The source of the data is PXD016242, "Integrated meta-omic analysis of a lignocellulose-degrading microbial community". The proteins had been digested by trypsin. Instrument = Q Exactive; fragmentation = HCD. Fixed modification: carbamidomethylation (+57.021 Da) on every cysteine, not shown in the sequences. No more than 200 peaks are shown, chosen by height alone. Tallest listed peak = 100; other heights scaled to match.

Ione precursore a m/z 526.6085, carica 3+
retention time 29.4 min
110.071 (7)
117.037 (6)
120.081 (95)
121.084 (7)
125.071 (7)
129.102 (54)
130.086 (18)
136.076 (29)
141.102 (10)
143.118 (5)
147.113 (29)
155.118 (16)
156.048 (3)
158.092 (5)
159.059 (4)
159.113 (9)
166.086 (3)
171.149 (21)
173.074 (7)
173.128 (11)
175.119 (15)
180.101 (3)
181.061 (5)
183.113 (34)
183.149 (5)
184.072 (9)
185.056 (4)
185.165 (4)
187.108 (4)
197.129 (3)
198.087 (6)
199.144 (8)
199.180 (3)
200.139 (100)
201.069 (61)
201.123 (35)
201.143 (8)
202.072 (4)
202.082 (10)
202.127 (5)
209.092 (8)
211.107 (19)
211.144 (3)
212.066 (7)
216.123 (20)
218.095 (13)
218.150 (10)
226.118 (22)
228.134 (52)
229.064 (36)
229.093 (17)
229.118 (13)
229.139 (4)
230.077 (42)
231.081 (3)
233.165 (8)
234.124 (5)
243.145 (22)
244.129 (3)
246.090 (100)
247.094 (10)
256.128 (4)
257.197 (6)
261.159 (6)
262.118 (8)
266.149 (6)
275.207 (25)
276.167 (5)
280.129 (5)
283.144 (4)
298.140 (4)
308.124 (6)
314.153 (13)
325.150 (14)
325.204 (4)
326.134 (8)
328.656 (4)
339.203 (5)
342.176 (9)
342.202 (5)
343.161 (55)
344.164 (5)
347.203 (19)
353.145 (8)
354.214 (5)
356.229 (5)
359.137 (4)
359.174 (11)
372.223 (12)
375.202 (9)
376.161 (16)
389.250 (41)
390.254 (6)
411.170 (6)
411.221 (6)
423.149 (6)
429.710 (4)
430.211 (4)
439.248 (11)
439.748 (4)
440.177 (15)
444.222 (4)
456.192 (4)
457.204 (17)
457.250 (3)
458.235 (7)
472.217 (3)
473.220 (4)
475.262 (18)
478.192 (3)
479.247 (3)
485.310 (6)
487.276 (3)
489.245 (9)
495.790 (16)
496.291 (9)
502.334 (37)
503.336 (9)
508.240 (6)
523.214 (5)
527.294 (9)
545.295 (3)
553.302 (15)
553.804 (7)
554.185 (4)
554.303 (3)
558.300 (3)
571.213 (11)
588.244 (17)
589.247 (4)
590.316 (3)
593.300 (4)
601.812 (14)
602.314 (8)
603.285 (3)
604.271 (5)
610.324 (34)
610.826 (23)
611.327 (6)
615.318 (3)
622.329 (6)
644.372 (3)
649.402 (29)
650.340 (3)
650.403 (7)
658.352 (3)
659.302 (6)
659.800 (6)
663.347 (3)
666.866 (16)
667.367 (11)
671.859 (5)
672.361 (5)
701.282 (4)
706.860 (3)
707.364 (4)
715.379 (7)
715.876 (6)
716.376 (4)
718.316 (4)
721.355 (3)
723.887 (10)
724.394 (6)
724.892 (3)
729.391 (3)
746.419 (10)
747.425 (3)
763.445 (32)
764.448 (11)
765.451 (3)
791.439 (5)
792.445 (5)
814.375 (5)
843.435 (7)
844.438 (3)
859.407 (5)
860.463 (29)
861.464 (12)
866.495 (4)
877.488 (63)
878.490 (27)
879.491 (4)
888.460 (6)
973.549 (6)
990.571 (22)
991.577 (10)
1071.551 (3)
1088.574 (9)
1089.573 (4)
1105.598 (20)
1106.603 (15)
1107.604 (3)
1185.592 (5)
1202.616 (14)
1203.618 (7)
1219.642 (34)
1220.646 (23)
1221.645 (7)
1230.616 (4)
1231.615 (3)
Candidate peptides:
  MNINDINNFLNKK [0.99]
Modifications: none; Molecular formula: C68H112N20O21S; Monoisotopic mass: 1576.8032 Da; Precursor error: +0.3 ppm; Cleavages seen: 12 of 12; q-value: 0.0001; Protein: Acetate kinase (ackA, O52594); Protein positions: 259-271; Species: Acetivibrio thermocellus; Residues the ladder does not order: none
Ions assigned: 147.113 = y1 +K, 275.207 = y2 +K, 389.250 = y3 +N, 502.334 = y4 +L, 649.402 = y5 +F, 325.204 = y5++, 763.445 = y6 +N, 877.488 = y7 +N, 439.248 = y7++, 990.571 = y8 +I, 495.790 = y8++, 1105.598 = y9 +D, 553.302 = y9++, 1219.642 = y10 +N, 610.324 = y10++, 666.866 = y11++ +I, 723.887 = y12++ +N, 246.090 = b2 +MN, 359.174 = b3 +I, 473.220 = b4 +N, 588.244 = b5 +D, 129.102 = y1-H2O, 130.086 = y1-NH3, 257.197 = y2-H2O, 372.223 = y3-NH3, 485.310 = y4-NH3, 746.419 = y6-NH3, 860.463 = y7-NH3, 973.549 = y8-NH3, 487.276 = y8-NH3++, 1088.574 = y9-NH3, 1202.616 = y10-NH3, 601.812 = y10-NH3++, 658.352 = y11-NH3++, 715.379 = y12-NH3++, 229.064 = b2-NH3, 456.192 = b4-NH3, 571.213 = b5-NH3, 218.095 = a2, 200.139 = int. NI-CO, 201.123 = int. DI-CO, 202.082 = int. ND-CO, 228.134 = int. NI, 229.093 = int. NN, 229.118 = int. DI, 230.077 = int. ND, 233.165 = int. FL-CO, 234.124 = int. NF-CO, 243.145 = int. NK, 261.159 = int. FL, 262.118 = int. NF, 342.176 = int. NIN, 343.161 = int. IND, 356.229 = int. LNK, 375.202 = int. NFL, 376.161 = int. NNF, 457.204 = int. NIND, 489.245 = int. INNF, 120.081 = imm. F, 121.084 = imm. F isotope, 201.143 = int. NI-CO isotope, 231.081 = int. ND isotope, 247.094 = b2 isotope, 344.164 = int. IND isotope, 390.254 = y3 isotope, 439.748 = y7++ isotope, 496.291 = y8++ isotope, 503.336 = y4 isotope, 553.804 = y9++ isotope, 554.303 = y9++ 2nd isotope, 589.247 = b5 isotope, 602.314 = y10-NH3++ isotope, 610.826 = y10++ isotope, 611.327 = y10++ 2nd isotope, 650.403 = y5 isotope, 667.367 = y11++ isotope, 715.876 = y12-NH3++ isotope, 716.376 = y12-NH3++ 2nd isotope, 724.394 = y12++ isotope, 724.892 = y12++ 2nd isotope, 747.425 = y6-NH3 isotope, 764.448 = y6 isotope, 765.451 = y6 2nd isotope, 861.464 = y7-NH3 isotope, 878.490 = y7 isotope, 879.491 = y7 2nd isotope, 991.577 = y8 isotope, 1089.573 = y9-NH3 isotope, 1106.603 = y9 isotope, 1107.604 = y9 2nd isotope, 1203.618 = y10-NH3 isotope, 1220.646 = y10 isotope, 1221.645 = y10 2nd isotope